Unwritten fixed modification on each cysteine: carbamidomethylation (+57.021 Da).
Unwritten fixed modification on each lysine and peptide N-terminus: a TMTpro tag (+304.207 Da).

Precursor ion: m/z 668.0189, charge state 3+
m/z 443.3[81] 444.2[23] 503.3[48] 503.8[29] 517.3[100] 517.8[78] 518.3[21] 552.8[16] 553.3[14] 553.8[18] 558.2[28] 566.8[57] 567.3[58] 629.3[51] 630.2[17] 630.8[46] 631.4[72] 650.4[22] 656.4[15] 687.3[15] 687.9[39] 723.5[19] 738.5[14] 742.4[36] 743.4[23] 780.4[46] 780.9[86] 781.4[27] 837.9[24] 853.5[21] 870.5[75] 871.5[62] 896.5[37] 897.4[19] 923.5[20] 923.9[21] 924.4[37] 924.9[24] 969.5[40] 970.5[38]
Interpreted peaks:
443.3  y4+
558.2  y5+
629.3  y6+
742.4  y7+
870.5  y8+
969.5  y9+
553.8  y10++
738.5  b4+
896.5  b6+
517.3  b7++
567.3  b8++
630.8  b9++
687.3  b10++
780.4  b12++
837.9  b13++
853.5  y8-NH3+
444.2  y4+ 13C
630.2  y6+ 13C
897.4  b6+ 13C
Peptide call: YAAQTGHVQIADNPGR
Probability: 0.99
Modified residues: only the fixed ones
Molecular formula: C80[13C]7H137N25[15N]2O27
Theoretical neutral mass: 2001.0353 Da
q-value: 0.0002
Residues the ladder does not order: Y1-Q4, T5-G6, P14-R16

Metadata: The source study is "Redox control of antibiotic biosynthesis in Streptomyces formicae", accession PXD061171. Sample source (organism): Streptomyces formicae. Recorded for this sample: material: whole-cell biomass; medium: SFM agar; time: 5 days growth. The peptides result from digestion with trypsin. Mass spectrometer Orbitrap Eclipse, fragmentation CID. Fragment tolerance: 0.5 m/z.